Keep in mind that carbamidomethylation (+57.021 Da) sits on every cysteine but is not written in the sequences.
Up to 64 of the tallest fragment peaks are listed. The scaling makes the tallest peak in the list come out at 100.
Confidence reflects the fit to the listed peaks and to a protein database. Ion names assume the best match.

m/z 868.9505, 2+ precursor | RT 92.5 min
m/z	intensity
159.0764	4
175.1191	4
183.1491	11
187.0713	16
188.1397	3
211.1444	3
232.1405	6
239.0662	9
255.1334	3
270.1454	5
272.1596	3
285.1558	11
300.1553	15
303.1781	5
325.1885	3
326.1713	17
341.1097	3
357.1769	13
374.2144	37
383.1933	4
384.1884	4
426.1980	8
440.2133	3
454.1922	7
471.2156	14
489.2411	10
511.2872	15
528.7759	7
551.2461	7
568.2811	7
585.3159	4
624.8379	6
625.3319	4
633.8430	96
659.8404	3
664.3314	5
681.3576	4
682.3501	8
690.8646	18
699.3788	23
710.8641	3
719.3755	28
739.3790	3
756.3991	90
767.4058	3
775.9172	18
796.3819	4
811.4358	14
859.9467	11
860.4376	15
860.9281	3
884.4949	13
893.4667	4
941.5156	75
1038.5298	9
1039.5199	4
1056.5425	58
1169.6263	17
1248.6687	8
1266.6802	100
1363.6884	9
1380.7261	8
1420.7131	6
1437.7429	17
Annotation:
175.1191  y1 +R
232.1405  y2 +G
303.1781  y3 +A
374.2144  y4 +A
489.2411  y5 +D
699.3788  y7 +PI
756.3991  y8 +G
884.4949  y9 +K
941.5156  y10 +G
1056.5425  y11 +D
528.7759  y11^2+
1169.6263  y12 +I
585.3159  y12^2+
1266.6802  y13 +P
633.8430  y13^2+
1380.7261  y14 +N
690.8646  y14^2+
1437.7429  y15 +G
719.3755  y15^2+
775.9172  y16^2+ +L
811.4358  y17^2+ +A
187.0713  b2 +DA
300.1553  b3 +L
357.1769  b4 +G
471.2156  b5 +N
681.3576  b7 +PI
796.3819  b8 +D
1038.5298  b11 +GKG
1248.6687  b13 +PI
624.8379  b13^2+
1363.6884  b14 +D
682.3501  b14^2+
739.3790  y8-NH3
1039.5199  y11-NH3
625.3319  y13-NH3^2+
1420.7131  y15-NH3
710.8641  y15-NH3^2+
767.4058  y16-NH3^2+
454.1922  b5-NH3
551.2461  b6-NH3
664.3314  b7-NH3
159.0764  a2
272.1596  a3
859.9467  precursor-H2O^2+
860.4376  precursor-NH3^2+
183.1491  int. PI-CO
211.1444  int. PI
285.1558  int. LGN
325.1885  int. NPI
326.1713  int. PID
383.1933  int. PIDG
440.2133  int. NPID
511.2872  int. PIDGK
Likeliest peptide: DALGNPIDGKGPIDAAGR (prob. 99%)
Precursor error: +0.7 ppm
Bond coverage: 16 of 17
Neutral mass: 1735.886 Da
Termini: one end was not made by the enzyme
Order not shown by the fragments: P12-I13

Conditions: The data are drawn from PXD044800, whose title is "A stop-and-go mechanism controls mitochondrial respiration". Source organism: Saccharomyces cerevisiae. Experimental condition: material: mitochondria. Proteins were digested with trypsin. The measurements were made on Orbitrap Exploris 480.